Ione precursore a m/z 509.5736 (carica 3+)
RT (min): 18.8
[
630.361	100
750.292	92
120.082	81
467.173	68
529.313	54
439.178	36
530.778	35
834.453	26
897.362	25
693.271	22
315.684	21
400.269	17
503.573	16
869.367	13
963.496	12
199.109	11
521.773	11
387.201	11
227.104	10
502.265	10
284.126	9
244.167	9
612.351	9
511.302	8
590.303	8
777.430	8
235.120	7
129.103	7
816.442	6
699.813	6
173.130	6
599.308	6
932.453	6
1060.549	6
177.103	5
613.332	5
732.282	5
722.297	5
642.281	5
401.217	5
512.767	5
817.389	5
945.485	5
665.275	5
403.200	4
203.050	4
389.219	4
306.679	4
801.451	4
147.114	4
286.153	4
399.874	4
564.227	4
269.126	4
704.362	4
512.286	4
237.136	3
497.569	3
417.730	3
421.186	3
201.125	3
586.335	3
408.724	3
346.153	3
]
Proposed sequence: C[Pyro-carbamidomethyl]SVHPEGFTERPK 0.70
Labelled peaks: 120.082 -> imm. F | 129.103 -> y1-H2O | 147.114 -> y1 | 199.109 -> int. PE-CO | 203.050 -> a2 | 227.104 -> int. PE | 235.120 -> int. HP | 237.136 -> int. VH | 244.167 -> y2 | 284.126 -> int. PEG | 286.153 -> int. ER | 306.679 -> y5-H2O++ | 315.684 -> y5++ | 387.201 -> int. TER | 389.219 -> y6++ | 399.874 -> y10+++ | 400.269 -> y3 | 408.724 -> y7-H2O++ | 417.730 -> y7++ | 421.186 -> int. HPEG | 439.178 -> a4 | 467.173 -> b4 | 503.573 -> precursor-H2O+++ | 511.302 -> y4-H2O | 512.286 -> y4-NH3 | 521.773 -> y9-H2O++ | 529.313 -> y4 | 530.778 -> y9++ | 564.227 -> b5 | 590.303 -> y10-H2O++ | 599.308 -> y10++ | 612.351 -> y5-H2O | 613.332 -> y5-NH3 | 630.361 -> y5 | 642.281 -> b11++ | 665.275 -> a6 | 693.271 -> b6 | 722.297 -> a7 | 732.282 -> b7-H2O | 750.292 -> b7 | 777.430 -> y6 | 816.442 -> y7-H2O | 834.453 -> y7 | 869.367 -> a8 | 897.362 -> b8 | 945.485 -> y8-H2O | 963.496 -> y8 | 1060.549 -> y9

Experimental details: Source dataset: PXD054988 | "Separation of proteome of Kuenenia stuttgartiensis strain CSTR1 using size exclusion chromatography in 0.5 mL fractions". Derived from Candidatus Kuenenia stuttgartensis. Conditions of this sample: run type: fraction series; strain: CSTR1; material: cell extract; extract: size exclusion fraction F3 (0.5 mL); fraction: F3. Protein cleavage by trypsin. Instrument = Orbitrap Fusion; fragmentation = HCD.